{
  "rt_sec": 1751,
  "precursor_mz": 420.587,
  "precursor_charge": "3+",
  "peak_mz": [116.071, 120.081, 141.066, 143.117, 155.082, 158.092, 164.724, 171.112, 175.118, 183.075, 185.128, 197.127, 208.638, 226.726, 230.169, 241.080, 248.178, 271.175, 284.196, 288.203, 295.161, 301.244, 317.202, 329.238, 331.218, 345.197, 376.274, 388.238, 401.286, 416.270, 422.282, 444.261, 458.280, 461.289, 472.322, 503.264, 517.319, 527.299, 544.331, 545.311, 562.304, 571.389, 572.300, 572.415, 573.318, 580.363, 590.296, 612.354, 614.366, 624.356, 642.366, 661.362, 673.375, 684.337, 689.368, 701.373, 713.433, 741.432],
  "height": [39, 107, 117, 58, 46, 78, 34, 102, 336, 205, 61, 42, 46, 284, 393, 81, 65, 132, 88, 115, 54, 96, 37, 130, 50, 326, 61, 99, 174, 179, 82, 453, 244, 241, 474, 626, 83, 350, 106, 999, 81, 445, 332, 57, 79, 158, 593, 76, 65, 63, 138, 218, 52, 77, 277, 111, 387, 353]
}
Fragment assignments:
ion	m/z
y1	175.118
y2	288.203
y3	401.286
y4	472.322
y5	571.389
b1	331.218
b2	388.238
b3	503.264
b4	590.296
b5	689.368
y1-NH3	158.092
y2-NH3	271.175
a4	562.304
a5	661.362
int VAL	284.196
tag ion	230.169
Best hit: (+229.16)-TGDSVVALLR
Match probability: 0.99
Formula: C52[13C]4H99N14[15N]O17; Theoretical neutral mass: 1258.7448 Da; Share of listed intensity explained: 38%; Bonds covered: 9 of 9; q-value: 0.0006

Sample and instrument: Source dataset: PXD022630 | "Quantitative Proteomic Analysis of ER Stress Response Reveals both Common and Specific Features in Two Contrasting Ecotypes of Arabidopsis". Source species: Arabidopsis thaliana. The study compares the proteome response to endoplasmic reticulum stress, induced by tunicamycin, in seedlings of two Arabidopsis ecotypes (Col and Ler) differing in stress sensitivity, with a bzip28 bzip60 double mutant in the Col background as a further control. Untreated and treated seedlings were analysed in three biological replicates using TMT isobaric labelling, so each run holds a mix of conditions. Sample conditions: material: whole seedlings. Protein cleavage by trypsin. Acquisition: HCD on Q Exactive.